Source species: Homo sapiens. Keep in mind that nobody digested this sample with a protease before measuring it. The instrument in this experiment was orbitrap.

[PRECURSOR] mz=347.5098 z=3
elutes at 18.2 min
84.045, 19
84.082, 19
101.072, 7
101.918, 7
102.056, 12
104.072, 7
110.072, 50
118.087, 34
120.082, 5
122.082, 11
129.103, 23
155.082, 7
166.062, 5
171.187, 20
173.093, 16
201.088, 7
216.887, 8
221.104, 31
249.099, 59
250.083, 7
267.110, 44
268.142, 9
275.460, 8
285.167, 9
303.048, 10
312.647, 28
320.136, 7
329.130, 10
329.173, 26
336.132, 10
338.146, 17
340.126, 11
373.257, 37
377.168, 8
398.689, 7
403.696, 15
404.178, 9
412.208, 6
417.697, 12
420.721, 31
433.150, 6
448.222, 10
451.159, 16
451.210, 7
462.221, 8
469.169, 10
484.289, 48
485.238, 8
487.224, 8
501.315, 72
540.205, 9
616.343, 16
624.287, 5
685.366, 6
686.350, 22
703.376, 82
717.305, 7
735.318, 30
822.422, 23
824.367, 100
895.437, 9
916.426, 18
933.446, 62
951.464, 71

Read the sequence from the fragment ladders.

The precursor has m/z 347.5098 and charge 3+, which gives a neutral mass of 1039.508 Da.

y ladder (C-terminus first), start = water + proton (19.018):
y1 118.087: +99.069 = V
y3 373.257: +255.170 = a gap (could be R + V, in either order)
y4 501.315: +128.058 = Q
y5 616.343: +115.028 = D
y6 703.376: +87.033 = S
Whole peptide (MH+) minus the last y ion: 337.14 = a stretch that the mass alone does not identify

b series, reading in from the N-terminus, initial value a proton (1.007):
b2 201.088: +200.081 = a gap (could be A + E, or C + P, in either order)
b3 338.146: +137.058 = H
b5 540.205: +202.059 = a gap (could be A + M, or C + V, or D + S, in either order)
b7 824.367: +284.162 = a gap (could be Q + R, in either order)
Interval from the last b ion to the full peptide (MH+ less H2O): 198.14 = tentatively V + V

b 824.367 plus y 373.257 differs from the neutral mass plus two protons by 156.10 = R
b 824.367 plus y 118.087 differs from the neutral mass plus two protons by 99.07 = V

Together the steps give <200.081>HSDQRVV, with each open stretch written as its mass.

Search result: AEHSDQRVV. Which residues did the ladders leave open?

The gap of 200.081 is AE, calculated 200.080.
Peptide mass: 1039.505 Da (calculated).

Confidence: secure, 99%
Fragment ions: 84.045 immonium E-H2O, 101.072 immonium Q, 102.056 immonium E, 110.072 immonium H, 118.087 y1, 173.093 a2, 201.088 b2, 249.099 EH-H2O internal, 267.110 EH internal, 285.167 QR internal, 320.136 b3-H2O, 338.146 b3, 340.126 HSD internal, 373.257 y3, 404.178 b7-NH3 2+, 412.208 y7-NH3 2+, 420.721 y7 2+, 462.221 b8 2+, 469.169 EHSD internal, 484.289 y4-NH3, 485.238 y8 2+, 487.224 SDQR internal, 501.315 y4, 540.205 b5, 616.343 y5, 685.366 y6-H2O, 686.350 y6-NH3, 703.376 y6, 822.422 y7-H2O, 824.367 b7, 951.464 y8-H2O